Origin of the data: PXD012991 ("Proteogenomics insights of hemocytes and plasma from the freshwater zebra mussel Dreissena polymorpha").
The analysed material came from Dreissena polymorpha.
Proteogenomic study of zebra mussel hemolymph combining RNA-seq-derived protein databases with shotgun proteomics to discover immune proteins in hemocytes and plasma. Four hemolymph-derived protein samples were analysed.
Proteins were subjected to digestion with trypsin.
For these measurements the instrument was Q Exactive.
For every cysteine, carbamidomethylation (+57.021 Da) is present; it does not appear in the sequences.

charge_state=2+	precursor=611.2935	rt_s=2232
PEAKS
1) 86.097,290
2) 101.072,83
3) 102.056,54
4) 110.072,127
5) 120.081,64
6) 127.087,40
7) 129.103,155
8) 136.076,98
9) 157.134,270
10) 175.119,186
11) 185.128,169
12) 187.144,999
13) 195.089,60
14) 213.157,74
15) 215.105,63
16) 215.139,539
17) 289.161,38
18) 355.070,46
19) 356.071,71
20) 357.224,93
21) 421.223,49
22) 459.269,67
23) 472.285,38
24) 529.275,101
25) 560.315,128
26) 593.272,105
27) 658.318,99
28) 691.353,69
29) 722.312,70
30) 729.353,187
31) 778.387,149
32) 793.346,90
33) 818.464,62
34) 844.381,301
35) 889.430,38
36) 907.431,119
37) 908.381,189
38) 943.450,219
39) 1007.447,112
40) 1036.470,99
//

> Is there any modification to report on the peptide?
Yes, oxidation on M10.

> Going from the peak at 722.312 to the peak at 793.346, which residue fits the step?
Taking the difference yields 71.034, in agreement with alanine (A), residue mass 71.037.

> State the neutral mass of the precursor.
The m/z less the proton mass (1.00728), all multiplied by 2, is 1220.572 Da.

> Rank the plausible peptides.
TLVDAEGDVM(ox)R
Certainty: 99%

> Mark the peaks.
86.097 (imm L/I), 102.056 (imm E), 175.119 (y1), 187.144 (a2), 215.105 (int. VD), 215.139 (b2), 357.224 (y3-CH4SO), 421.223 (y3), 529.275 (y5-CH4SO), 593.272 (y5), 658.318 (y6-CH4SO), 722.312 (y6), 729.353 (y7-CH4SO), 793.346 (y7), 844.381 (y8-CH4SO), 908.381 (y8), 943.450 (y9-CH4SO), 1007.447 (y9)

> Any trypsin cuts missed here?
Missed cleavages: none.

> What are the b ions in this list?
b2.

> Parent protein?
methylmalonate-semialdehyde dehydrogenase (CoA acylating) (DPMN_094828, A0A9D4L5R8), residues 118 to 128.